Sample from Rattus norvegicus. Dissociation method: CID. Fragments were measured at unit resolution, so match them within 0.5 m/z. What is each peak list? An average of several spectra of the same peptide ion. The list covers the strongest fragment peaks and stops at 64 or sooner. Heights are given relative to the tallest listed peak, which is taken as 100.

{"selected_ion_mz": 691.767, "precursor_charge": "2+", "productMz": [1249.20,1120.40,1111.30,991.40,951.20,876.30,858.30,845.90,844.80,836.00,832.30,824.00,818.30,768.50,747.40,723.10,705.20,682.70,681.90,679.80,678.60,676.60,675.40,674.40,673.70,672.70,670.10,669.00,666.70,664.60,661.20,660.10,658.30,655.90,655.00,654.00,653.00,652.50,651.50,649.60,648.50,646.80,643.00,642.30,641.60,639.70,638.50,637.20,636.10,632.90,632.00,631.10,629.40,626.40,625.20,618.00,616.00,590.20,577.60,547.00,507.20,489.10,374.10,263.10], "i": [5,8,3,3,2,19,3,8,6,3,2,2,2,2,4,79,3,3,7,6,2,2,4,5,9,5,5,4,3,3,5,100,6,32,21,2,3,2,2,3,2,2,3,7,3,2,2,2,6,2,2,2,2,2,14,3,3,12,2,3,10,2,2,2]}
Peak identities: b6+ = 660.10; y6+ = 723.10; b8+ = 876.30; y4+ = 507.20; b10+ = 1120.40; b6-H2O+ = 642.30; y5+ = 636.10; b6+ M+1 = 661.20; b7+ = 747.40; y9+ = 1111.30; y6-H2O+ = 705.20; b5+ = 547.00; b9+ = 991.40; b8-H2O+ = 858.30; y8+ = 951.20; y5+ M+1 = 637.20; y2+ = 263.10
Sequences that fit:
  AVTC(cam)DISEDEED (confidence 99%)
Molecular formula: C53H83N13O28S
Share of listed intensity explained: 54%
Cleavages seen: 8 of 11
Residues whose order the peaks leave open: A1-T3, E11-D12